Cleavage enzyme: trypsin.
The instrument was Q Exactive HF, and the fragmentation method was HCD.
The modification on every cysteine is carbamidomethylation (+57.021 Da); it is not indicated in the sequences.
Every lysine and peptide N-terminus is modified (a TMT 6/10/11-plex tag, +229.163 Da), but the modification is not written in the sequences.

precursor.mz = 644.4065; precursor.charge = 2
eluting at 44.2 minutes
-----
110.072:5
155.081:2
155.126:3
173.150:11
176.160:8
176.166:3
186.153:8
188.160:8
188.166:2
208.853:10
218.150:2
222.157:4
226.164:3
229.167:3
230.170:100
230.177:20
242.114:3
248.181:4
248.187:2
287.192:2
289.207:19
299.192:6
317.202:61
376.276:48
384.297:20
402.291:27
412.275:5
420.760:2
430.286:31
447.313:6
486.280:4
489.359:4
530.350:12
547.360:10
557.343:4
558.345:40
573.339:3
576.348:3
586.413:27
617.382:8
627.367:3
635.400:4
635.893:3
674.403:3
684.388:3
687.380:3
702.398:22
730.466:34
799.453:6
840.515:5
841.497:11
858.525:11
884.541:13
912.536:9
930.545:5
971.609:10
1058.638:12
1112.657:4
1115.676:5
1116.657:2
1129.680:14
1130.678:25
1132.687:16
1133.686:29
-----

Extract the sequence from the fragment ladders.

The precursor has m/z 644.4065 and charge 2+, which gives a neutral mass of 1286.798 Da.

From the C-terminus, the y series, with water plus one proton (19.018) as its origin:
y1 376.276: +357.258 = K(+229.16)
y2 489.359: +113.083 = L/I
y3 586.413: +97.054 = P
y5 730.466: +144.053 = perhaps G + S (order unknown)
y6 858.525: +128.059 = Q
y7 971.609: +113.084 = L/I
Gap from the last y ion to MH+: 316.20 = S with the terminal +229.16

b series read N-terminus first; origin at a proton (1.007):
b1 317.202: +316.195 = S with the terminal +229.16
b2 430.286: +113.084 = L/I
b3 558.345: +128.059 = Q
b5 702.398: +144.053 = perhaps G + S (order unknown)
b6 799.453: +97.055 = P
b7 912.536: +113.083 = L/I
Last b -> MH+ - H2O (whole peptide): 357.26 = K(+229.16)

Reading, N- to C-terminus: SLQ[144.053]PLK (unresolved stretches are given as masses). Read L as L or I.

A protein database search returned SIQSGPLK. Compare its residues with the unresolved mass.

144.053 = SG (calculated 144.053)
The whole peptide comes to 1286.796 Da, against 1286.798 measured.

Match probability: 99%
Interpreted peaks: y1 at 376.276; y2 at 489.359; y3 at 586.413; y5 at 730.466; y6 at 858.525; y7 at 971.609; b1 at 317.202; b2 at 430.286; b3 at 558.345; b5 at 702.398; b6 at 799.453; b7 at 912.536; y6-H2O at 840.515; y6-NH3 at 841.497; y6-H2O++ at 420.760; b2-H2O at 412.275; b4-H2O at 627.367; b5-H2O at 684.388; a1 at 289.207; a2 at 402.291; a3 at 530.350; a5 at 674.403; a7 at 884.541; p-H2O++ at 635.400; p-NH3++ at 635.893; int. GP at 155.081; int. SGP at 242.114; tag ion at 230.170